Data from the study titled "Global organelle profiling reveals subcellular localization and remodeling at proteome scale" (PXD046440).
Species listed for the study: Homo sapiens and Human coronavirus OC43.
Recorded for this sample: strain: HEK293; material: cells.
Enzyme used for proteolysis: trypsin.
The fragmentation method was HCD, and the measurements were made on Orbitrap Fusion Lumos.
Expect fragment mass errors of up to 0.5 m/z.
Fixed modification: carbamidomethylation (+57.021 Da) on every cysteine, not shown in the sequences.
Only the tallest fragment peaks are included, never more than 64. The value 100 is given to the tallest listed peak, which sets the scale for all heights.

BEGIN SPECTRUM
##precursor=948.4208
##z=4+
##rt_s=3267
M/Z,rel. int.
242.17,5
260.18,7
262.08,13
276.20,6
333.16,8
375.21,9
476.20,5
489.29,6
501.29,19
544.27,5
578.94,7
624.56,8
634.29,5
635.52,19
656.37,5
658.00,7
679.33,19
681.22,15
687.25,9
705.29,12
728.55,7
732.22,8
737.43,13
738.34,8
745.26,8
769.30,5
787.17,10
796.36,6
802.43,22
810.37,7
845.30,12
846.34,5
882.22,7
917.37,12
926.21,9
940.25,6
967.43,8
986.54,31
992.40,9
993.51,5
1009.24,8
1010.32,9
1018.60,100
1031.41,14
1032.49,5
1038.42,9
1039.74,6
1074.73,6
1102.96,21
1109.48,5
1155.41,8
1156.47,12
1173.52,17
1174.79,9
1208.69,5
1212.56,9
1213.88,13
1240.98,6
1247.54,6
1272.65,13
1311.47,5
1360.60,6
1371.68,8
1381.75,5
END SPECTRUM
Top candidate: SSCHFLLFYGVGCDIPSSGNTSQMSM[Oxidation]DHEELLR - toss-up, 45%; else SSCHFLLFYGVGCDIPSSGNTSQM[Oxidation]SMDHEELLR - toss-up, 40%
The fragments leave the site open.
Protein match: Neurofibromin (NF1, P21359); Position in protein: 620-652; Protein's organism: Homo sapiens; Neutral mass: 3789.654 Da
Annotated peaks (best match): 656.37: b11++, 679.33: y18+++, 732.22: b6+, 796.36: y6+, 845.30: b7+, 846.34: b7+ iso1, 917.37: y16-NH3++ or y16-H2O++, 926.21: y16++, 992.40: b8+, 993.51: b8+ iso1, 1074.73: y19++, 1155.41: b9+, 1212.56: b10+, 1311.47: b11+